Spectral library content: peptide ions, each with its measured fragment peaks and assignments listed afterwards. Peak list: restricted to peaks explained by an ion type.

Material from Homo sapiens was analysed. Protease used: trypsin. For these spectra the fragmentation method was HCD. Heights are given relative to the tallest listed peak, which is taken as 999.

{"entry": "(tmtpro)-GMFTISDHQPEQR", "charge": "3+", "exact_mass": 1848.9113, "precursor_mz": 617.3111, "peakList": {"110.071": [999, "immonium H"],"112.087": [59, "immonium R-NH3"],"120.081": [363, "immonium F"],"158.092": [67, "y1-NH3"],"175.119": [340, "y1"],"227.103": [53, "int PE"],"253.093": [63, "int DH"],"266.125": [123, "int HQ"],"286.151": [103, "y2-NH3"],"303.178": [406, "y2"],"305.215": [99, "tag ion"],"362.237": [143, "b1"],"465.283": [69, "a2"],"468.183": [78, "int SDHQ"],"493.279": [369, "b2"],"512.246": [129, "y4-NH3"],"529.273": [877, "y4"],"612.350": [76, "a3"],"639.322": [64, "y5-H2O"],"640.352": [338, "b3"],"657.331": [247, "y5"],"713.401": [54, "a4"],"723.383": [147, "b4-H2O"],"741.394": [399, "b4"],"794.389": [374, "y6"],"854.480": [65, "b5"],"909.412": [67, "y7"],"996.448": [248, "y8"],"997.450": [284, "y8 M+1"],"1056.537": [205, "b7"],"1057.539": [244, "b7 M+1"],"1109.535": [57, "y9"]}}
P(correct): 99%

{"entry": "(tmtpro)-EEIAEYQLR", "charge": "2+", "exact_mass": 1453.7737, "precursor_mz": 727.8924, "peakList": {"136.075": [999, "immonium Y"],"158.092": [156, "y1-NH3"],"175.119": [653, "y1"],"305.215": [405, "tag ion"],"434.256": [107, "b1"],"563.300": [189, "b2"],"579.325": [201, "y4"],"676.385": [124, "b3"],"747.421": [120, "b4"],"876.466": [218, "b5"],"892.483": [143, "y7"],"893.486": [161, "y7 M+1"]}}
P(correct): 98%

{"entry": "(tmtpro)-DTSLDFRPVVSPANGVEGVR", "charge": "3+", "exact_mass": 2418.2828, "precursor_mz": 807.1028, "peakList": {"112.087": [71, "immonium R-NH3"],"120.081": [178, "immonium F"],"158.092": [112, "y1-NH3"],"169.133": [108, "int PV-CO"],"175.119": [432, "y1"],"197.128": [88, "int PV"],"304.177": [140, "int FR"],"305.215": [65, "tag ion"],"314.183": [54, "y3-NH3"],"331.209": [335, "y3"],"420.242": [166, "b1"],"521.292": [49, "b2"],"570.304": [110, "b7++"],"608.322": [85, "b3"],"616.341": [45, "y6"],"721.409": [71, "b4"],"761.414": [55, "b11++"],"783.929": [79, "y15-NH3++"],"792.435": [999, "y15++"],"836.432": [758, "b5"],"898.474": [185, "y9"],"930.991": [45, "b15++"],"983.492": [64, "b6"],"985.504": [243, "y10"],"1000.530": [198, "y19++"],"1084.574": [138, "y11"],"1085.575": [143, "y11 M+1"],"1122.573": [155, "b7-NH3"],"1123.578": [157, "b7-NH3 M+1"],"1263.673": [66, "y13-NH3"],"1280.693": [614, "y13"],"1281.697": [766, "y13 M+1"]}}
P(correct): 99%